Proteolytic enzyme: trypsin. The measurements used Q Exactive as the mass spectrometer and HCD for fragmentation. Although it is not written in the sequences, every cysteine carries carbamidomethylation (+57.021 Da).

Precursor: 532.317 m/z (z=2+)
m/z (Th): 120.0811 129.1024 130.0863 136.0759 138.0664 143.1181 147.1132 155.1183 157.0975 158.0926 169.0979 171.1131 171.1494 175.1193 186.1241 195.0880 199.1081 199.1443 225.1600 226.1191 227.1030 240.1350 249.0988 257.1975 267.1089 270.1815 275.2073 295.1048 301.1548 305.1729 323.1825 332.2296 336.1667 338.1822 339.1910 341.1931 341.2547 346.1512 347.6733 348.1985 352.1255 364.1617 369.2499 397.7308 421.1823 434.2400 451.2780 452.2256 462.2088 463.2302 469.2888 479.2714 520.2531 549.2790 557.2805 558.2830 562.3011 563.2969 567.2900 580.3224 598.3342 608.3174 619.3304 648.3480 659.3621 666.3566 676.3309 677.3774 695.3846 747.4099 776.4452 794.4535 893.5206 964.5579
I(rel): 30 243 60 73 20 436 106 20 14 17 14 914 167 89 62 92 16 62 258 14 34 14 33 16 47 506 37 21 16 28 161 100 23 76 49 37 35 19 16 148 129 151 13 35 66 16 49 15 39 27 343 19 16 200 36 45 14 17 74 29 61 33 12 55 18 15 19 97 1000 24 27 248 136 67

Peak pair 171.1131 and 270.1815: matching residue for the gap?
The spacing comes out at 99.0684. That corresponds to valine (V), residue mass 99.0684.

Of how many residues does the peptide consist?
It contains 10 residues.

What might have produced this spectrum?
1. VAVVPEHGKK (confidence 99%)

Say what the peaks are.
m/z 129.1024: y1-H2O
m/z 130.0863: y1-NH3
m/z 143.1181: a2
m/z 147.1132: y1
m/z 171.1131: b2
m/z 171.1494: internal-VV-CO
m/z 186.1241: internal-GK
m/z 195.0880: internal-HG
m/z 199.1081: internal-PE-CO
m/z 199.1443: internal-VV
m/z 227.1030: internal-PE
m/z 249.0988: internal-EH-H2O
m/z 257.1975: y2-H2O
m/z 267.1089: internal-EH
m/z 270.1815: b3
m/z 275.2073: y2
m/z 323.1825: internal-HGK
m/z 332.2296: y3
m/z 339.1910: y6-H2O(2+)
m/z 341.2547: a4
m/z 346.1512: internal-PEH-H2O
m/z 348.1985: y6(2+)
m/z 364.1617: internal-PEH
m/z 369.2499: b4
m/z 397.7308: y7(2+)
m/z 421.1823: internal-PEHG
m/z 451.2780: y4-H2O
m/z 452.2256: internal-EHGK
m/z 463.2302: internal-VPEH
m/z 469.2888: y4
m/z 549.2790: internal-PEHGK
m/z 580.3224: y5-H2O
m/z 598.3342: y5
m/z 677.3774: y6-H2O
m/z 695.3846: y6
m/z 776.4452: y7-H2O
m/z 794.4535: y7
m/z 893.5206: y8
m/z 964.5579: y9

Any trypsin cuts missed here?
1 left uncut: after K9.

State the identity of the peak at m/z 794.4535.
The m/z 794.4535 peak is y7, meaning the last 7 residues (VPEHGKK), charge 1+.